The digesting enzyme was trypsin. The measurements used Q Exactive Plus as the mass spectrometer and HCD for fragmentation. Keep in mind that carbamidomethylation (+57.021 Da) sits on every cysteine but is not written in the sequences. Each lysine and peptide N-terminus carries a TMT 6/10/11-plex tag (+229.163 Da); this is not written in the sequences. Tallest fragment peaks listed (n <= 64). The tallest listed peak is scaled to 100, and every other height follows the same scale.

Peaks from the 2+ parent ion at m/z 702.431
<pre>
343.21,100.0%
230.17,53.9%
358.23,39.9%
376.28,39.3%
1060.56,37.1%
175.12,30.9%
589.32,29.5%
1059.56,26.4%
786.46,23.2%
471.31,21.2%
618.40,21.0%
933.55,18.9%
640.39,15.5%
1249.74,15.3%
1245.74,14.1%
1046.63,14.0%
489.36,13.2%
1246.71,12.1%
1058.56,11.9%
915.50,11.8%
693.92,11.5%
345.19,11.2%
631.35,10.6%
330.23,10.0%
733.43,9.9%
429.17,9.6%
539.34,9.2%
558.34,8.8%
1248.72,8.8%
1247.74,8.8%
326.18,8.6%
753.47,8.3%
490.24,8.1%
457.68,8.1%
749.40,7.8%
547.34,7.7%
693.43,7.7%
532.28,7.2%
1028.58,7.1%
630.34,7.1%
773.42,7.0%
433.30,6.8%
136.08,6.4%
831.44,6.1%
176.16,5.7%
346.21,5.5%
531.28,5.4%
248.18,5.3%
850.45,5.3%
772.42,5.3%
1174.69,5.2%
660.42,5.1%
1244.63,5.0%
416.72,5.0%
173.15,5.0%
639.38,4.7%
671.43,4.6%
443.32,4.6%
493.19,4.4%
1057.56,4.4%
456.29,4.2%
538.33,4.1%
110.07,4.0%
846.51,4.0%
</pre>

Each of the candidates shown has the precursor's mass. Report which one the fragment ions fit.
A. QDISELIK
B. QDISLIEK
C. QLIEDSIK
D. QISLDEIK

Option D: QISLDEIK. b and y ions matched to peaks: 6 for A, 6 for B, 9 for C and 14 for D.

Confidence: near certain, 99%
Peak assignments: y1 at 376.28 | y2 at 489.36 | y3 at 618.40 | y4 at 733.43 | y5 at 846.51 | y6 at 933.55 | y7 at 1046.63 | b1 at 358.23 | b2 at 471.31 | b3 at 558.34 | b4 at 671.43 | b5 at 786.46 | b6 at 915.50 | b7 at 1028.58 | a1 at 330.23 | a2 at 443.32 | p-H2O^2+ at 693.43 | p-NH3^2+ at 693.92 | cleaved tag at 230.17
Probable second peptide in the scan: YADGLTM(+15.99)ADTAITYK [z=3] - y2 at 539.34 | y3 at 640.39 | b5 at 749.40 | y4 at 753.47 | b6 at 850.45